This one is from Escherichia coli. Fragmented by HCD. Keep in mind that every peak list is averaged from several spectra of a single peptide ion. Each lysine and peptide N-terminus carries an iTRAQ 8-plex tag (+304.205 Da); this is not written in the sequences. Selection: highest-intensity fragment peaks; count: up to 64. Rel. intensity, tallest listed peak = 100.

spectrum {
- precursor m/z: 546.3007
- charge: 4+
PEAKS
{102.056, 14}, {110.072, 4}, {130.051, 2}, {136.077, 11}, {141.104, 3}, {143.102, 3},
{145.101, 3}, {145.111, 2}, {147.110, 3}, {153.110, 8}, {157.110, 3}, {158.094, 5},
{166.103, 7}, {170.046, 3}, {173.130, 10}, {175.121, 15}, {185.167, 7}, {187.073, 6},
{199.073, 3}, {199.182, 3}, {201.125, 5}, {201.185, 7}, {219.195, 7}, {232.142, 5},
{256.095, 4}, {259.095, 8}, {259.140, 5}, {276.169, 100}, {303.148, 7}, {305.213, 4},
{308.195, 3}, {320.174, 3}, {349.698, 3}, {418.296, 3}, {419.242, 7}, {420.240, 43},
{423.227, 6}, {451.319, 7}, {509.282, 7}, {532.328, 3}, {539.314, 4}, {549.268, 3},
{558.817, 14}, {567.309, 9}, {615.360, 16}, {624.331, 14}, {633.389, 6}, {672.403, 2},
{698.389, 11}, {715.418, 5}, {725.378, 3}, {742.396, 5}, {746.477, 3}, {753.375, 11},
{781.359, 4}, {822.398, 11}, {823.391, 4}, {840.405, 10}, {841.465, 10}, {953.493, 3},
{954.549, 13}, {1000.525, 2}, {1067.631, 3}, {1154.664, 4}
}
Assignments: 276.169 -> y_2; 420.240 -> b_1; 615.360 -> y_10^2+; 175.121 -> y_1; 558.817 -> y_9^2+; 102.056 -> E immonium; 624.331 -> b_3; 698.389 -> y_6; 822.398 -> b_5-H2O; 753.375 -> b_4; 136.077 -> Y immonium; 840.405 -> b_5; 173.130 -> internal-SL-CO; 567.309 -> b_2; 509.282 -> y_8^2+; 419.242 -> y_7-NH3^2+; 423.227 -> internal-PPID; 187.073 -> internal-GE; 158.094 -> y_1-NH3; 201.125 -> internal-SL; 259.140 -> y_2-NH3; 715.418 -> y_12^2+; 305.213 -> whole tag; 823.391 -> b_5-H2O 13C; 308.195 -> internal-PPI; 725.378 -> a_4; 532.328 -> internal-LVYR; 320.174 -> internal-YR; 349.698 -> y_6^2+; 157.110 -> y_1-H2O; 953.493 -> b_6; 1000.525 -> y_8-NH3
Peptide matches:
#1 DFGESLLVYRPPIDTR | 0.99
PTMs: only the fixed ones
Chemical formula: C92[13C]7H156N25[15N]O29
Theoretical neutral mass: 2181.1737 Da
Explained intensity: 70%
From protein: Respiratory nitrate reductase 1 alpha chain (narG, P09152)
Taxon: Escherichia coli